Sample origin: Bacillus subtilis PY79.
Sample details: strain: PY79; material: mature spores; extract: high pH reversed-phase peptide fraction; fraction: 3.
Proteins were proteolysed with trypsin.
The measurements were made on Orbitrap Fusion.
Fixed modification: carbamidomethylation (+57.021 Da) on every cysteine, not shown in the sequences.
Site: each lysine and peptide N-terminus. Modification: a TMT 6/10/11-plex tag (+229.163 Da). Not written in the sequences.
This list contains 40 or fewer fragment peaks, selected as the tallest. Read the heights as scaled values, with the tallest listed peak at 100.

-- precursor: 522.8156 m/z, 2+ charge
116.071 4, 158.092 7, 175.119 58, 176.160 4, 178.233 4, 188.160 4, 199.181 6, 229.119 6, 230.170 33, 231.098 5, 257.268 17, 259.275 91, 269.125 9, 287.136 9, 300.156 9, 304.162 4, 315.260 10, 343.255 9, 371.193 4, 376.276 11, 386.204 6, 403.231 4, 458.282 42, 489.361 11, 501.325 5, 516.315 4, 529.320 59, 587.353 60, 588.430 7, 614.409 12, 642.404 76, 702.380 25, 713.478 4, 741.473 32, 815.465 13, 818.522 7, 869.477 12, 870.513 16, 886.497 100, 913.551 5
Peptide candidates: {"IDAIVER": "99%"}
Precursor error: -1.1 ppm; Intensity explained: 61%; Measured neutral mass: 1043.617 Da; Order not fixed by the main ion series: none
Assigned peaks: y1 at 175.119 | y2 at 304.162 | y3 at 403.231 | y4 at 516.315 | y5 at 587.353 | y6 at 702.380 | b1 at 343.255 | b2 at 458.282 | b3 at 529.320 | b4 at 642.404 | b5 at 741.473 | b6 at 870.513 | y1-17 at 158.092 | y2-17 at 287.136 | y3-17 at 386.204 | a1 at 315.260 | a3 at 501.325 | a4 at 614.409 | a5 at 713.478 | internal-VE at 229.119 | internal-DAI at 300.156 | cleaved tag at 230.170